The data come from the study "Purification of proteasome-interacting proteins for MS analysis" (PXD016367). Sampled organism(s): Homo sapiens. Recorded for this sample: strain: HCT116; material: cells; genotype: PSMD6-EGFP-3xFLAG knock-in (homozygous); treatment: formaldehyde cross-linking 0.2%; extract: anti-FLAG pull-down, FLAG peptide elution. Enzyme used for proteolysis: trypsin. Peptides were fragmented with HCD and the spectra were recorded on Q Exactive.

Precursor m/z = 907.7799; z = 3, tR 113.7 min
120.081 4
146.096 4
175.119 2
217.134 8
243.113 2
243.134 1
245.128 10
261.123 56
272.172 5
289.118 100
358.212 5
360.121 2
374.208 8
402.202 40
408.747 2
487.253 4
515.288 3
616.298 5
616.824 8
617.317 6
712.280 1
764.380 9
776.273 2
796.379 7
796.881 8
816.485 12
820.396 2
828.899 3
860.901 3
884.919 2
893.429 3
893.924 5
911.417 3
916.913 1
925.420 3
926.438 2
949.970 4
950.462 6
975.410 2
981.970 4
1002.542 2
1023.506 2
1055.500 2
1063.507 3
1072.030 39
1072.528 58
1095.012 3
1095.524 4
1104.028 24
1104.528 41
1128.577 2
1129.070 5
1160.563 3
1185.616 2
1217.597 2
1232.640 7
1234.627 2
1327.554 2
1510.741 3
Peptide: [Delta:H(2)C(2)]-DFLLPFLEEPM[Oxidation]DTEADLQFRPR
Posterior probability: 0.80
Precursor neutral mass: 2720.318 Da
Fragment ions: immonium F 120.081; y1 175.119; PF-CO internal 217.134; LE internal 243.134; PF internal 245.128; a2 261.123; y2 272.172; b2 289.118; LPF internal 358.212; PM[Oxidation]D internal 360.121; a3 374.208; b3 402.202; y6^2+ 408.747; PFLE internal 487.253; b4 515.288; PFLEE internal 616.298; y10^2+ 616.824; y13-CH4SO^2+ 764.380; y13^2+ 796.379; y13^2+ isotope 796.881; y6 816.485; y14-CH4SO^2+ 828.899; y14^2+ 860.901; y15-CH4SO^2+ 893.429; y15-CH4SO^2+ isotope 893.924; y15-NH3^2+ 916.913; y15^2+ 925.420; y16-CH4SO^2+ 949.970; y16^2+ 981.970; y8 1002.542; y17-CH4SO^2+ 1023.506; y17^2+ 1055.500; y18-CH4SO^2+ 1072.030; y18-CH4SO^2+ isotope 1072.528; y18-H2O^2+ 1095.012; y18^2+ 1104.028; y18^2+ isotope 1104.528; y19^2+ 1160.563; y10 1232.640